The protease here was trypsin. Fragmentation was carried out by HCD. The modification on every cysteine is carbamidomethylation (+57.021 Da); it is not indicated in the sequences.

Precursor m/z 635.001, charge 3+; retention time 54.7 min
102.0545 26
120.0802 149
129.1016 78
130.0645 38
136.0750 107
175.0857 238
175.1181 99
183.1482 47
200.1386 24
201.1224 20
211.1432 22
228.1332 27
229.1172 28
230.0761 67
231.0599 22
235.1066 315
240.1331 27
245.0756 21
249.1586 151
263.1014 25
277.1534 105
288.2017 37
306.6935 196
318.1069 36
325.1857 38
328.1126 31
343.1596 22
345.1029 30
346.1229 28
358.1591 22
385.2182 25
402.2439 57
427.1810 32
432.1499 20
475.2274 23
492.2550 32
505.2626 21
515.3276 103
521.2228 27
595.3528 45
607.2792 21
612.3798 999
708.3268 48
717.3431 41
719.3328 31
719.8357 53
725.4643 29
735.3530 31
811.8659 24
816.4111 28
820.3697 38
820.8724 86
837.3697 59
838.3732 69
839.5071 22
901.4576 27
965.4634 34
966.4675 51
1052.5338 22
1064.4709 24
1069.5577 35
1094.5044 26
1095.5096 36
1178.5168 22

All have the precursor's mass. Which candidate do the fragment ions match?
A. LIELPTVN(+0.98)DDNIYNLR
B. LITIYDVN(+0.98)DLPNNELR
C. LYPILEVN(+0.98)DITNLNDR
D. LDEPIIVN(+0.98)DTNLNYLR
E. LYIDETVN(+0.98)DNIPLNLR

E - LYIDETVN(+0.98)DNIPLNLR. Ion matches (b and y): 3 for A, 2 for B, 2 for C, 4 for D and 14 for E.

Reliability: very likely, 95%
Peak assignments: 102.0545 = imm E | 136.0750 = imm Y | 175.1181 = y1 | 183.1482 = int. IP-CO | 200.1386 = int. NI-CO | 201.1224 = int. TV | 211.1432 = int. IP | 228.1332 = int. NI | 229.1172 = int. ID | 230.0761 = int. DN | 231.0599 = int. N(+0.98)D | 245.0756 = int. DE | 249.1586 = a2 | 277.1534 = b2 | 288.2017 = y2 | 306.6935 = y5^2 | 325.1857 = int. NIP | 328.1126 = int. DET-H2O | 343.1596 = int. DNI | 345.1029 = int. N(+0.98)DN | 346.1229 = int. DET | 358.1591 = int. IDE | 385.2182 = y3-NH3 | 402.2439 = y3 | 505.2626 = b4 | 515.3276 = y4 | 521.2228 = int. YIDE | 595.3528 = y5-NH3 | 612.3798 = y5 | 717.3431 = b6-H2O | 725.4643 = y6 | 735.3530 = b6 | 816.4111 = b7-H2O | 839.5071 = y7 | 1052.5338 = y9-NH3 | 1064.4709 = b9 | 1069.5577 = y9 | 1178.5168 = b10